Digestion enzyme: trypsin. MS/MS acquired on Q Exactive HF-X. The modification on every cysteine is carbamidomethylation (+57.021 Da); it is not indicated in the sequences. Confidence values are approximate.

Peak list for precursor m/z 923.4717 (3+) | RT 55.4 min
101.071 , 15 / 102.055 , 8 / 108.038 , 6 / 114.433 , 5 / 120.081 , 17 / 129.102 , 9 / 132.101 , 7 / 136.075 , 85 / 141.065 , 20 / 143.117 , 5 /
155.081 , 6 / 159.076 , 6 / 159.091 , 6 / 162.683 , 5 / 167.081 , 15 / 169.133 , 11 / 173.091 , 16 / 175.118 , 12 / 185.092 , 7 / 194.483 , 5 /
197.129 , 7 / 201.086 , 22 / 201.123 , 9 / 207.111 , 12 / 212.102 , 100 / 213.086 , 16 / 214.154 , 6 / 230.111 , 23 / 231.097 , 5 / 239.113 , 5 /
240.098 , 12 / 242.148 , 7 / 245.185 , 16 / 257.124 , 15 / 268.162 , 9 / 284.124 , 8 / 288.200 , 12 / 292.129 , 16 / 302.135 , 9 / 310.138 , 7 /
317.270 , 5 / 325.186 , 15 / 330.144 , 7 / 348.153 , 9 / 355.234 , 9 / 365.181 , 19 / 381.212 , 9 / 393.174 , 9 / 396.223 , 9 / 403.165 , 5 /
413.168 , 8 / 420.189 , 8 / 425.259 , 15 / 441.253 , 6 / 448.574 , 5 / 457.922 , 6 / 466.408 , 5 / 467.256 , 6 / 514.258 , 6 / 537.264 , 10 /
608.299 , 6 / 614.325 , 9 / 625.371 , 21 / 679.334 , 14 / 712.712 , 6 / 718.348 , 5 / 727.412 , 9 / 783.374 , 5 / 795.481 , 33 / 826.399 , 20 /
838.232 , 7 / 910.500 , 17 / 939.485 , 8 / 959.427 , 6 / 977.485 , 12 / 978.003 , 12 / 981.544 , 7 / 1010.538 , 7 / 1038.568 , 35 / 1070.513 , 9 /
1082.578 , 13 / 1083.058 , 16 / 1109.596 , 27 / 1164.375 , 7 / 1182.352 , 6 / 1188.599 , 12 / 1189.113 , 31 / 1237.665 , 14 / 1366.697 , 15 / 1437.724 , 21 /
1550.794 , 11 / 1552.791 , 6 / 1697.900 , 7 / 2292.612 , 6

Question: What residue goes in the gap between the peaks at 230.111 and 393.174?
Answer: Delta = 163.063; match: tyrosine (Y) (residue mass 163.063).

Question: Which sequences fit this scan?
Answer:
#1 TQYPDPVQAAFIAEQAGADGITVHLR	0.99

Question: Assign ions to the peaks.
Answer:
| m/z | ion |
|---|---|
| 175.12 | y1+ |
| 288.20 | y2+ |
| 425.26 | y3+ |
| 625.37 | y5+ |
| 795.48 | y7+ |
| 910.50 | y8+ |
| 981.54 | y9+ |
| 1038.57 | y10+ |
| 1109.60 | y11+ |
| 1237.67 | y12+ |
| 1366.70 | y13+ |
| 1437.72 | y14+ |
| 1550.79 | y15+ |
| 1697.90 | y16+ |
| 1082.58 | y21++ |
| 1188.60 | y23++ |
| 230.11 | b2+ |
| 393.17 | b3+ |
| 212.10 | b2-H2O+ |
| 213.09 | b2-NH3+ |
| 783.37 | b7-H2O+ |
| 365.18 | a3+ |
| 169.13 | PV-CO internal |
| 173.09 | AE-CO internal |
| 197.13 | PV internal |
| 201.09 | AE internal |
| 201.12 | TV internal |
| 257.12 | QAG internal |
| 292.13 | QY internal |
| 310.14 | PDP internal |
| 325.19 | PVQ internal |
| 396.22 | PVQA internal |
| 467.26 | PVQAA internal |
| 537.26 | PDPVQ internal |
| 608.30 | PDPVQA internal |
| 614.33 | PVQAAF internal |
| 101.07 | imm Q |
| 102.06 | imm E |
| 120.08 | imm F |
| 136.08 | imm Y |

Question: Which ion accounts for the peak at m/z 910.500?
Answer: The peak at m/z 910.500 comes from y8+, that is, the last 8 residues (DGITVHLR), charge 1+.

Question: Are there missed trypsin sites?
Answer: Missed cleavages: none.